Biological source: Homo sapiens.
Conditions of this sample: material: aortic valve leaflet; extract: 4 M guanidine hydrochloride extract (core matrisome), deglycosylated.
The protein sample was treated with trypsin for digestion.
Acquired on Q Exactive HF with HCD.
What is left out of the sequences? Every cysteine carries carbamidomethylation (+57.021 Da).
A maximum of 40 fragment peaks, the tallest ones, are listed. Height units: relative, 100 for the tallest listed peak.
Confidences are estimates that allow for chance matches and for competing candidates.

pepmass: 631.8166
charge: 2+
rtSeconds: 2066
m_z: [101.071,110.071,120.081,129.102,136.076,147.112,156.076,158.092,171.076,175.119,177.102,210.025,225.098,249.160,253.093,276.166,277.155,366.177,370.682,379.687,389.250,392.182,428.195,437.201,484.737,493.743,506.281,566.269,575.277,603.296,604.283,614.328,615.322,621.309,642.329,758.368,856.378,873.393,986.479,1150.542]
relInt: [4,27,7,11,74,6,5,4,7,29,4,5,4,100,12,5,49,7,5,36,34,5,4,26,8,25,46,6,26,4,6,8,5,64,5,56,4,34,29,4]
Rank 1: YLDIHER(cit)MGK, probability 0.65 or another sequence or form, probability 0.35
Assignments: 147.11 y1 +K, 621.31 y5, 758.37 y6 +H, 379.69 y6(2+), 986.48 y8 +DI, 493.74 y8(2+), 277.16 b2 +YL, 392.18 b3 +D, 642.33 b5 +IH, 129.10 y1-H2O, 603.30 y5-H2O, 604.28 y5-NH3, 370.68 y6-H2O(2+), 484.74 y8-H2O(2+), 249.16 a2, 366.18 int(DIH), 110.07 Imm-H, 136.08 Imm-Y